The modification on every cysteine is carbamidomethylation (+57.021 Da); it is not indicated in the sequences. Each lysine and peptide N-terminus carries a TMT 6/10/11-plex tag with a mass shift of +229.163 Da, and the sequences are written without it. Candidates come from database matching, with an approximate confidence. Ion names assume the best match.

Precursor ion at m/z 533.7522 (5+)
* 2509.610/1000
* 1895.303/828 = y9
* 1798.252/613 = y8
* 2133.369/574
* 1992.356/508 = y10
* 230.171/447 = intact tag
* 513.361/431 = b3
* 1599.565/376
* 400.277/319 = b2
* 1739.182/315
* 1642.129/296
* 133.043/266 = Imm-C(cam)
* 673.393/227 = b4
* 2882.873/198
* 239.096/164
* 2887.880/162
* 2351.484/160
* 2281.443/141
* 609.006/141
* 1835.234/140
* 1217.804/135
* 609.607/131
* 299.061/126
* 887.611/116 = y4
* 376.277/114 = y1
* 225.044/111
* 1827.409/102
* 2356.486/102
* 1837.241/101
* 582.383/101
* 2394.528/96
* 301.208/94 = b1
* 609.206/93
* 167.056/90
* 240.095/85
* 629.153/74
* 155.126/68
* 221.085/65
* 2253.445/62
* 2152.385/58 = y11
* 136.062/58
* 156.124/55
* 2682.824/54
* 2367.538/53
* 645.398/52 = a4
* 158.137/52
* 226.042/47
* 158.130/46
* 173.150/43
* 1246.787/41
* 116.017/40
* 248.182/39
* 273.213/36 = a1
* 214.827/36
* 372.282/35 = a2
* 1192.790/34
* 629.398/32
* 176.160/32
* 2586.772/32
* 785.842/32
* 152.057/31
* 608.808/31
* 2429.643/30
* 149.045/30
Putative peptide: AVLCPPPVKKPGKK (high)
Mods: only the fixed ones
Mass error: -0.6 ppm
Cleavages seen: 8 of 13
Observed mass: 2663.725 Da

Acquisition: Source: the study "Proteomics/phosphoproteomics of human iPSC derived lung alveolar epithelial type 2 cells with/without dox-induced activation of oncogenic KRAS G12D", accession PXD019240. This one is from Homo sapiens. Conditions of this sample: strain: iPSC line with NKX2-1 GFP and SFTPC tdTomato reporters; material: iPSC-derived alveolar epithelial type 2 cells; genotype: doxycycline-inducible KRAS G12D in AAVS1; extract: phosphopeptide enrichment; tmt mix: doxycycline vs vehicle. Cleavage enzyme: trypsin. Which instrument? Q Exactive HF-X. The peak lists were processed by MaxQuant, which moves fragments of known charge to their 1+ m/z.